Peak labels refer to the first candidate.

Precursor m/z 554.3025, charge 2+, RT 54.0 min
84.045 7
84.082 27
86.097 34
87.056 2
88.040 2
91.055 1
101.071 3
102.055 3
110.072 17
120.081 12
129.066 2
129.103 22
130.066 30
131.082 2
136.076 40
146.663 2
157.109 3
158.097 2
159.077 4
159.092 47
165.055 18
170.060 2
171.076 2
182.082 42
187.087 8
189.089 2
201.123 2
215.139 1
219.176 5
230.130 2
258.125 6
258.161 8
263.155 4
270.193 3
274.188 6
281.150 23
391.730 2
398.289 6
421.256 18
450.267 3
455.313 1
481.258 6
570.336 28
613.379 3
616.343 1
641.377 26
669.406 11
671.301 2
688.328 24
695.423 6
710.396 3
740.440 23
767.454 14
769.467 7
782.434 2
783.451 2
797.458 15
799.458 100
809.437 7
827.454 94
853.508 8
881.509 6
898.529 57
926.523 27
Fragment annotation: y1 182.082 | y2 281.150 | b2 270.193 | b3 398.289 | b4 455.313 | b5 570.336 | b6 641.377 | b7 827.454 | b8 926.523 | b7-H2O 809.437 | a6 613.379 | a7 799.458 | a8 898.529 | internal-AW-CO 230.130 | internal-AW 258.125 | immonium K-NH3 84.082 | immonium L/I 86.097 | immonium D 88.040 | immonium Y 136.076 | immonium W 159.092
First choice: RLKGDAWVY - 0.99
Formula: C52H78N14O13
Precursor error: +2.9 ppm
Intensity explained: 64%
Cleavages seen: 7 of 8
Protein: Maternal embryonic leucine zipper kinase (MELK, Q14680)
Protein positions: 630-638
Organism: Homo sapiens
Residues whose order the peaks leave open: R1-L2

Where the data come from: The origin of the sample is Homo sapiens. Conditions of this sample: extract: MHC class I immunoprecipitated peptides. Keep in mind that nobody digested this sample with a protease before measuring it. Run on orbitrap.